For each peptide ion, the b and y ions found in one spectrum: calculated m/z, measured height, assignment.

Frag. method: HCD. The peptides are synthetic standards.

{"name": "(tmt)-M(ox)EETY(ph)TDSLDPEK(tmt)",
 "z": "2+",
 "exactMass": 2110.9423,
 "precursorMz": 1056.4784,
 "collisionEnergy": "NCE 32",
 "moz": [376.276, 377.206, 505.318, 506.248, 602.371, 635.291, 717.398, 736.339, 830.482, 917.514, 979.368, 1032.541, 1133.589, 1195.443, 1477.666, 1510.586],
 "i": [15.00, 4.00, 1.00, 3.00, 100.00, 3.00, 6.00, 1.00, 1.00, 9.00, 1.00, 2.00, 1.00, 4.00, 1.00, 12.00],
 "ann": ["y1", "b1", "y2", "b2", "y3", "b3", "y4", "b4", "y5", "y6", "b5", "y7", "y8", "b7", "y10", "b10"]}

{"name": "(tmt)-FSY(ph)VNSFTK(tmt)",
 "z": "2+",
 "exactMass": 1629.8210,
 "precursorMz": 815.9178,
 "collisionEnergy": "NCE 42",
 "moz": [376.276, 377.239, 464.271, 477.323, 624.392, 707.300, 711.424, 806.369, 825.467, 920.412, 924.535, 1007.444, 1167.565],
 "i": [89.01, 100.00, 81.98, 68.02, 28.00, 36.01, 32.01, 20.00, 32.01, 27.00, 13.00, 7.00, 6.00],
 "ann": ["y1", "b1", "b2", "y2", "y3", "b3", "y4", "b4", "y5", "b5", "y6", "b6", "y7"]}

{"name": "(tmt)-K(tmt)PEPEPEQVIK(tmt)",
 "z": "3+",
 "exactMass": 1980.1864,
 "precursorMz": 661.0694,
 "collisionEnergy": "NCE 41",
 "moz": [294.218, 294.718, 342.744, 376.276, 407.265, 455.792, 471.795, 489.360, 520.313, 568.839, 587.428, 588.428, 633.361, 697.390, 697.890, 716.487, 813.523, 845.529, 942.582, 1039.619, 1168.677],
 "i": [16.00, 5.00, 3.00, 100.00, 52.00, 16.00, 5.00, 68.02, 39.99, 10.00, 50.00, 50.00, 18.01, 16.00, 21.00, 14.00, 13.00, 7.00, 22.00, 10.00, 5.00],
 "ann": ["b1^2+", "y3^2+", "b2^2+", "y1", "b3^2+", "b4^2+", "y6^2+", "y2", "b5^2+", "b6^2+", "b1", "y3", "b7^2+", "b8^2+", "y10^2+", "y4", "b3", "y5", "y6", "b5", "y8"]}

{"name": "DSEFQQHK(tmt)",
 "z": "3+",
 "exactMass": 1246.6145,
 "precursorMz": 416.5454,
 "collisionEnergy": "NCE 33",
 "moz": [203.066, 257.171, 321.200, 376.276, 385.230, 458.764, 513.335, 523.285, 566.801, 641.393],
 "i": [20.00, 36.01, 18.99, 100.00, 13.00, 87.99, 96.00, 36.01, 10.00, 39.99],
 "ann": ["b2", "y2^2+", "y3^2+", "y1", "y4^2+", "y5^2+", "y2", "y6^2+", "y7^2+", "y3"]}

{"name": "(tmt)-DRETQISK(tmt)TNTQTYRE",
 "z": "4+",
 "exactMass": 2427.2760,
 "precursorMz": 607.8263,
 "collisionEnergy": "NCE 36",
 "moz": [544.642, 578.325, 621.011, 654.693, 696.331, 709.048, 728.883, 785.425],
 "i": [33.33, 66.65, 100.00, 66.65, 33.33, 33.33, 66.65, 66.65],
 "ann": ["b10^3+", "b11^3+", "b12^3+", "b13^3+", "y5", "b14^3+", "y10^2+", "y11^2+"]}